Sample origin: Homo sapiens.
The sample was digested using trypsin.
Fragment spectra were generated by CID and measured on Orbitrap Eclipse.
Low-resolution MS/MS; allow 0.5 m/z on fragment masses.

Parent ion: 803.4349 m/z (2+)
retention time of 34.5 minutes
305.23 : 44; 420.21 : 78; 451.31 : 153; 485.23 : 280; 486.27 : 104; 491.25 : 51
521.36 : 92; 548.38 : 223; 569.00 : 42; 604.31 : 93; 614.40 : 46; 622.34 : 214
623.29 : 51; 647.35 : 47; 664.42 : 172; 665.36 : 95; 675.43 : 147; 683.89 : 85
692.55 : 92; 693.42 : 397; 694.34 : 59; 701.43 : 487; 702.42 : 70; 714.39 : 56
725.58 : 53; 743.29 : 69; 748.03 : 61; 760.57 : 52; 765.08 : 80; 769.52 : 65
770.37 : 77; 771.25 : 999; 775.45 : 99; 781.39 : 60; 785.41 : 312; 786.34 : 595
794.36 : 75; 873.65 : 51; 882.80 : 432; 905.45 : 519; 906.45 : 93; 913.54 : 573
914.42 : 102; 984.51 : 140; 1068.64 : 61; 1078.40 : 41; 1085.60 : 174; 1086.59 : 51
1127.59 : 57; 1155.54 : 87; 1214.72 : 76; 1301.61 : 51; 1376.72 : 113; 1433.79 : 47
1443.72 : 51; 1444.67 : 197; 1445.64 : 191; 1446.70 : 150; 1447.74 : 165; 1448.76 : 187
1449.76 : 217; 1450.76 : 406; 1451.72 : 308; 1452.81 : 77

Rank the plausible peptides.
[+304.2071]-SETAPDSYK[+304.2071] (confident, 99%)

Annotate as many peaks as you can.
mz,ion
451.31,y1
521.36,b2
604.31,b3-H2O
614.40,y2
622.34,b3
623.29,b3 isotope
675.43,b4-H2O
693.42,b4
694.34,b4 isotope
701.43,y3
702.42,y3 isotope
794.36,p-H2O^2
905.45,b6
906.45,b6 isotope
913.54,y5
914.42,y5 isotope
984.51,y6
1068.64,y7-NH3
1085.60,y7
1086.59,y7 isotope
1127.59,a8
1155.54,b8
1214.72,y8

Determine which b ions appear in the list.
b2, b3, b4, b6 and b8.

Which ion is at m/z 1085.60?
That peak, m/z 1085.60, is y7: the last 7 residues (TAPDSYK), charge 1+.

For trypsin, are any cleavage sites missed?
Zero.

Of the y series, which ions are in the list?
y1, y2, y3, y5, y6, y7 and y8.